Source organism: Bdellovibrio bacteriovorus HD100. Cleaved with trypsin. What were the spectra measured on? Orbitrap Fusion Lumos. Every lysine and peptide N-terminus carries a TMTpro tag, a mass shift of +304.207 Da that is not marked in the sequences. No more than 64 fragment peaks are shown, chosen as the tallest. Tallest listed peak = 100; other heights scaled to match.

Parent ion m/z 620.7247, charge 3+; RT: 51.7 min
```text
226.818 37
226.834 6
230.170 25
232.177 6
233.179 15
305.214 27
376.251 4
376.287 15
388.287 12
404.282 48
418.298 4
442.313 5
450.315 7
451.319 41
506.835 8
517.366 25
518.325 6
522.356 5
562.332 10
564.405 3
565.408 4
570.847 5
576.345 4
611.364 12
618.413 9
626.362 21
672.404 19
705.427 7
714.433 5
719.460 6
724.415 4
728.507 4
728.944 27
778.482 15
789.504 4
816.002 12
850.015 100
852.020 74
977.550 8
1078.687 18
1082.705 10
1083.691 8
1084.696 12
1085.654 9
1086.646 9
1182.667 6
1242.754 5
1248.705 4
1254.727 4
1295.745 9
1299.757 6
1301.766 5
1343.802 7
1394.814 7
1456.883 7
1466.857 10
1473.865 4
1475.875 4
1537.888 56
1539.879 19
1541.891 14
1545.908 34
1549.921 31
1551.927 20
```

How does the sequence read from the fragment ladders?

The precursor ion (m/z 620.7247, charge 3+) has a neutral mass of 1859.152 Da.

y series, read from the C-terminus, beginning at water plus a proton (19.018):
y1 451.319: +432.301 = K(+304.21)
y(n) 1242.754: +791.435 = residues not identified by this step
y(n) 1343.802: +101.048 = T
y(n) 1456.883: +113.081 = L/I
Step from the last y ion to MH+: 403.28 = V with the terminal +304.21

b ladder from the N-terminus, baseline proton = 1.007:
b1 404.282: +403.275 = V with the terminal +304.21
b2 517.366: +113.084 = L/I
b3 618.413: +101.047 = T
b4 719.460: +101.047 = T
b6 977.550: +258.090 = tentatively E + E
Interval from the last b ion to the full peptide (MH+ less H2O): 864.60 = tentatively K(+304.21) + K(+304.21)

Between the cleavages of b 977.550 and y 451.319, by the precursor mass: 432.30 = K(+304.21)

Putting the steps together: VLTT{258.090}KK. This is not a full sequence. Any L could be I.

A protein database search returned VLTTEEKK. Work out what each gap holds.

EE weighs 258.085, for the gap of 258.090.
Total: 1859.155 Da calculated, 1859.152 Da from the precursor.

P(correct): 0.99
Fragment assignments: 451.319 = y1 +K, 442.313 = y2++ +K, 506.835 = y3++ +E, 1242.754 = y5 +TE, 1343.802 = y6 +T, 672.404 = y6++, 1456.883 = y7 +L, 728.944 = y7++, 404.282 = b1 +V, 517.366 = b2 +L, 618.413 = b3 +T, 719.460 = b4 +T, 977.550 = b6 +EE, 705.427 = b7++ +K, 376.287 = a1, 305.214 = whole tag